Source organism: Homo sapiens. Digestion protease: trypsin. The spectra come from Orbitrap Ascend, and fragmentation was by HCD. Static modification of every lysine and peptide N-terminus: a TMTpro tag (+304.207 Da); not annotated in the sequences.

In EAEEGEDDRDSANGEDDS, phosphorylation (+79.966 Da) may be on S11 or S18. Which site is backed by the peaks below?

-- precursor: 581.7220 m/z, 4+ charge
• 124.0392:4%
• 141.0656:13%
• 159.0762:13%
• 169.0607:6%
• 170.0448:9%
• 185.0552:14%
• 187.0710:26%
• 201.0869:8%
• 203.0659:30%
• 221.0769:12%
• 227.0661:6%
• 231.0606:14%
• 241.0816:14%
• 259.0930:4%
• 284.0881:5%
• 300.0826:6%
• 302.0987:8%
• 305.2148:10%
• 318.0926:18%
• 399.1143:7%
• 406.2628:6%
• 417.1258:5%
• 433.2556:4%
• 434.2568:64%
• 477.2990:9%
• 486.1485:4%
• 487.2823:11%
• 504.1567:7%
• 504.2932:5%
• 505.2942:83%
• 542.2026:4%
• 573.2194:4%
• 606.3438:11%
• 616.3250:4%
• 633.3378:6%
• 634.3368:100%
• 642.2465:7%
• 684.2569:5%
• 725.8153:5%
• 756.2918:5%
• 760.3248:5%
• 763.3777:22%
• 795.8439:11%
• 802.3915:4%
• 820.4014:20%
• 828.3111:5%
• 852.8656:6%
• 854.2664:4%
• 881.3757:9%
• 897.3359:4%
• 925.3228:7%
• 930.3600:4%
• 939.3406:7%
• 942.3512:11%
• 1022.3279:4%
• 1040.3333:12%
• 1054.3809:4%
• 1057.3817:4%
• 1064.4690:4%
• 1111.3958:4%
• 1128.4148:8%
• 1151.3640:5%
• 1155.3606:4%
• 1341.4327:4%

The location is S11: EAEEGEDDRDS[Phospho]ANGEDDS. y(2) at 221.0769 and b(14)++ at 930.3600 can be matched with the modification on S11, but not with it on S18.

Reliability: very high, 99%
Ions assigned: b(3) (634.3368); b(2) (505.2942); b(1) (434.2568); y(2)-H2O (203.0659); int. EG (187.0710); b(4) (763.3777); b(5) (820.4014); y(3)-H2O (318.0926); int. DD (231.0606); int. EE-H2O (241.0816); int. EG-CO (159.0762); y(2) (221.0769); b(2)-H2O (487.2823); a(3) (606.3438); b(12)-H3PO4++ (795.8439); cleaved tag (305.2148); a(2) (477.2990); b(14)-H3PO4++ (881.3757); int. GED (302.0987); int. AE (201.0869); y(5)-H2O (504.1567); int. EG-H2O (169.0607); a(1) (406.2628); b(13)-H3PO4++ (852.8656); int. GEDD (417.1258); b(10)++ (725.8153); b(11)-H3PO4++ (760.3248); int. GED-H2O (284.0881); b(14)++ (930.3600); b(3)-H2O (616.3250); b(7) (1064.4690); b(5)-H2O (802.3915); int. EE (259.0930)